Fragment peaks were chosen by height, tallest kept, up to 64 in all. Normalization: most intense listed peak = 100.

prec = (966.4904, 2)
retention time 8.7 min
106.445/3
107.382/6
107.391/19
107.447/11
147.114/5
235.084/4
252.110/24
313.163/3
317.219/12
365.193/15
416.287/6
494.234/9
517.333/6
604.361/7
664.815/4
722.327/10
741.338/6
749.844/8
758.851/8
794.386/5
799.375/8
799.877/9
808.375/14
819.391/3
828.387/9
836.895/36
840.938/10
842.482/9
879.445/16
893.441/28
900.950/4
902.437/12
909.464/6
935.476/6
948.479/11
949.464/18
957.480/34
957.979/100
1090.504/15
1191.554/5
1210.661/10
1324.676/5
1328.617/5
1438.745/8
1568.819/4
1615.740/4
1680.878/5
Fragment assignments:
147.114 → y1 +K
317.219 → y3 +GL
416.287 → y4 +V
517.333 → y5 +T
604.361 → y6 +S
842.482 → y8 +TH
1210.661 → y11 +PRD
1324.676 → y12 +N
1438.745 → y13 +N
1680.878 → y15 +LE
840.938 → y15 2+
909.464 → y16 2+ +H
252.110 → b2 +NH
365.193 → b3 +L
494.234 → b4 +E
722.327 → b6 +NN
1090.504 → b9 +PRD
1191.554 → b10 +T
1328.617 → b11 +H
664.815 → b11 2+
758.851 → b13 2+ +ST
1615.740 → b14 +V
808.375 → b14 2+
836.895 → b15 2+ +G
893.441 → b16 2+ +L
900.950 → y16-NH3 2+
235.084 → b2-NH3
749.844 → b13-H2O 2+
799.375 → b14-H2O 2+
799.877 → b14-NH3 2+
828.387 → b15-NH3 2+
957.480 → precursor-H2O 2+
957.979 → precursor-NH3 2+
Peptide candidates:
- NHLENNPRDTHSTVGLK (prob. 99%)
Mods: none; Elemental formula: C80H130N28O28; Monoisotopic mass: 1930.9609 Da; Mass error: +2.7 ppm; Bonds covered: 14 of 16; Source protein: Small ribosomal subunit protein uS15 (rps15, Q6LWX5); Position in protein: 100-116; Organism: Methanococcus maripaludis; Measured neutral mass: 1930.966 Da

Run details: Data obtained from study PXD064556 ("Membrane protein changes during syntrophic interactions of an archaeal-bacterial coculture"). Species in the dataset: Nitratidesulfovibrio vulgaris str. Hildenborough and Methanococcus maripaludis S2. Sample conditions: treatment: monoculture; material: whole cells; medium: CCMA medium, anaerobic, 37 °C; time: stationary phase. The protein sample was treated with trypsin for digestion. Run on Orbitrap Exploris 480, fragmented with HCD.